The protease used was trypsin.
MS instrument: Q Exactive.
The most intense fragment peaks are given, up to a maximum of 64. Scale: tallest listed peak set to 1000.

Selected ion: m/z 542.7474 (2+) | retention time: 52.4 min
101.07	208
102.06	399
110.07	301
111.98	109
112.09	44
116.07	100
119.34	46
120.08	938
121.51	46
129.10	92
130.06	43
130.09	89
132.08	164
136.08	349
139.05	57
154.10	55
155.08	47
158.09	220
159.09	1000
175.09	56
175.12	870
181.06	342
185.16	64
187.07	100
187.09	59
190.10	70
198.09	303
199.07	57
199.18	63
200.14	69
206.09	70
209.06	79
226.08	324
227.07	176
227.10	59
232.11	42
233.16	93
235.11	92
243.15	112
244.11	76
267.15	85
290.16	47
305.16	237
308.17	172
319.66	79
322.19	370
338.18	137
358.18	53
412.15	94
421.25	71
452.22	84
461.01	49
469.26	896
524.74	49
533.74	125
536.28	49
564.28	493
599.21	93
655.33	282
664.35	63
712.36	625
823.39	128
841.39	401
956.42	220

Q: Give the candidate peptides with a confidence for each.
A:
1. QDEGWFFR: 0.99

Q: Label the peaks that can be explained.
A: 175.12 -> y1+, 322.19 -> y2+, 469.26 -> y3+, 655.33 -> y4+, 712.36 -> y5+, 841.39 -> y6+, 956.42 -> y7+, 158.09 -> y1-NH3+, 305.16 -> y2-NH3+, 452.22 -> y3-NH3+, 319.66 -> y4-NH3++, 823.39 -> y6-H2O+, 226.08 -> b2-H2O+, 227.07 -> b2-NH3+, 412.15 -> b4-H2O+, 599.21 -> b5-NH3+, 101.07 -> a1+, 533.74 -> p-H2O++, 187.07 -> int. EG, 244.11 -> int. GW, 102.06 -> imm E, 112.09 -> imm R-NH3, 120.08 -> imm F, 159.09 -> imm W